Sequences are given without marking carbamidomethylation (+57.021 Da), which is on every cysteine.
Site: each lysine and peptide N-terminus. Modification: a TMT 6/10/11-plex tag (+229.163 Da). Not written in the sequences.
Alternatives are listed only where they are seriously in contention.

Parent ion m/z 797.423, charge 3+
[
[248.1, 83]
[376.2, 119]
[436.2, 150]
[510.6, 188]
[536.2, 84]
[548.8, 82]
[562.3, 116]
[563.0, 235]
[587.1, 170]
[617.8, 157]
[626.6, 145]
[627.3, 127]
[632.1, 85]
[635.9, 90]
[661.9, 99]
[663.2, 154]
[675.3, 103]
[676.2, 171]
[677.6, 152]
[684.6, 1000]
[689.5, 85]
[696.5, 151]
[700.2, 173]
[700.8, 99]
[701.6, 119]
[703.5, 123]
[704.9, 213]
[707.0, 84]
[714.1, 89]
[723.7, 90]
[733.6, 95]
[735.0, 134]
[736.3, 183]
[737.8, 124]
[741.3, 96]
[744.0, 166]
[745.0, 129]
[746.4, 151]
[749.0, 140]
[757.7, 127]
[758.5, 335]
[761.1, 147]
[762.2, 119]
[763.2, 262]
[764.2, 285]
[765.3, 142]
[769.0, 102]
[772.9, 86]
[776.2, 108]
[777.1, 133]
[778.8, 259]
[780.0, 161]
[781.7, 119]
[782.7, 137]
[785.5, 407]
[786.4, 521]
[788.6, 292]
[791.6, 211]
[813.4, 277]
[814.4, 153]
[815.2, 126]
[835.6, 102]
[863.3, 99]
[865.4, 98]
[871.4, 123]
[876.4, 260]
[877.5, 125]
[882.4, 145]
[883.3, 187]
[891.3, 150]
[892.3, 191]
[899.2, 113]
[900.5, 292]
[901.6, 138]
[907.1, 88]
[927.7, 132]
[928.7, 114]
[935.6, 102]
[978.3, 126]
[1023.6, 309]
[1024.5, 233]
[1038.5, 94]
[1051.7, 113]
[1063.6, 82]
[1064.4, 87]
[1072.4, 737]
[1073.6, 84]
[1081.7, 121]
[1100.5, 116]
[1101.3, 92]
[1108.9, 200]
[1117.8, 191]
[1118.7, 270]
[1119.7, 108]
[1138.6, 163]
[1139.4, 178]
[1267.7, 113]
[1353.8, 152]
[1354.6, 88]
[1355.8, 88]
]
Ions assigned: 436.2 y3, 563.0 b8++, 677.6 y11++ or y17+++, 684.6 b10++, 763.2 y6, 785.5 a5, 791.6 precursor-H2O+++, 813.4 b5, 871.4 b13++, 876.4 y7, 877.5 y7 13C, 900.5 b6, 901.6 b6 13C, 1023.6 y8, 1024.5 y8 13C, 1138.6 y9
Proposed peptides:
1) MLLLISHSQDFLNNVCTR - near certain, 99%
Molecular formula: C101[13C]4H173N28[15N]O30S2
Theoretical neutral mass: 2389.2449 Da
Share of listed intensity explained: 26%
Backbone bonds with an ion: 9 of 17

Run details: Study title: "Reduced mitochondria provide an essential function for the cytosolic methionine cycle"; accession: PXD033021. Derived from Paratrimastix pyriformis. Experimental condition: material: cells; tmt channels: differential centrifugation subcellular fractions (LOPIT). Enzyme: trypsin. For these measurements the instrument was Orbitrap Fusion and fragmentation was done by CID. Fragment tolerance: 0.5 m/z.